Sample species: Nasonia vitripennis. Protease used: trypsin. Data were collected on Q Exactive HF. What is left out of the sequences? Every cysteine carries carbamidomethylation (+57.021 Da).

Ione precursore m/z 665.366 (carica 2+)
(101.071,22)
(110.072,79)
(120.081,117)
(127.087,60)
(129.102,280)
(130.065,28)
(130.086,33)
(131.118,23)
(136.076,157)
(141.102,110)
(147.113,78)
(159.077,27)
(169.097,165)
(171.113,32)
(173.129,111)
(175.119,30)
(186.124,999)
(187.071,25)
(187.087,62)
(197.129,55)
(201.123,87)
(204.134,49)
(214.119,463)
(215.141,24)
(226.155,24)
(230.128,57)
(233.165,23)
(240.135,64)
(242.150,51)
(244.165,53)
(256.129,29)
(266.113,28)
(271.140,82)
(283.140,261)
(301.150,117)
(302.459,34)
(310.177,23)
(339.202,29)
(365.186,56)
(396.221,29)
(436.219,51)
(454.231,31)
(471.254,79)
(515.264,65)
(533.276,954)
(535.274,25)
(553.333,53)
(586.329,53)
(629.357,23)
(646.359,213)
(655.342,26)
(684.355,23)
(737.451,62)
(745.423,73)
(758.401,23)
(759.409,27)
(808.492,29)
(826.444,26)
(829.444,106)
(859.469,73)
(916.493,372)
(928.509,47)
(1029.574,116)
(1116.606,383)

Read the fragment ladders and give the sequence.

For precursor m/z 665.366 and charge 2+: neutral mass 1328.717 Da.

y series, read from the C-terminus, beginning at water plus a proton (19.018):
y1 147.113: +128.095 = K
y3 365.186: +218.073 = possibly A + M(+15.99), or M + S (order not shown)
y4 436.219: +71.033 = A
y5 533.276: +97.057 = P
y6 646.359: +113.083 = L/I
y7 745.423: +99.064 = V
y8 859.469: +114.046 = N
y9 916.493: +57.024 = G
y10 1029.574: +113.081 = L/I
y11 1116.606: +87.032 = S
Delta mass, final y ion to intact peptide (MH+): 213.12 = possibly G + R, or N + V (order not shown)

b series, reading in from the N-terminus, initial value a proton (1.007):
b2 214.119: +213.112 = possibly G + R, or N + V (order not shown)
b3 301.150: +87.031 = S
b5 471.254: +170.104 = possibly A + V, or G + L/I (order not shown)

Putting the steps together: [gap 213.112]SLGNVLPA[gap 218.073]K. This is not a full sequence. Mass does not tell L from I, so L stands for either.

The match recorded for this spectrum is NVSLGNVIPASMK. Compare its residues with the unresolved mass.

NV weighs 213.111, for the gap of 213.112.
SM weighs 218.073, for the gap of 218.073.
The whole peptide comes to 1328.712 Da, against 1328.717 measured.

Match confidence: 0.99
Assignments: 147.113 = y1, 365.186 = y3, 436.219 = y4, 533.276 = y5, 646.359 = y6, 745.423 = y7, 859.469 = y8, 916.493 = y9, 1029.574 = y10, 1116.606 = y11, 214.119 = b2, 301.150 = b3, 471.254 = b5, 129.102 = y1-H2O, 130.086 = y1-NH3, 515.264 = y5-H2O, 283.140 = b3-H2O, 396.221 = b4-H2O, 454.231 = b5-NH3, 186.124 = a2, 141.102 = int PA-CO, 159.077 = int AS, 169.097 = int PA, 171.113 = int LG, 173.129 = int SL-CO, 201.123 = int SL, 256.129 = int PAS, 271.140 = int GNV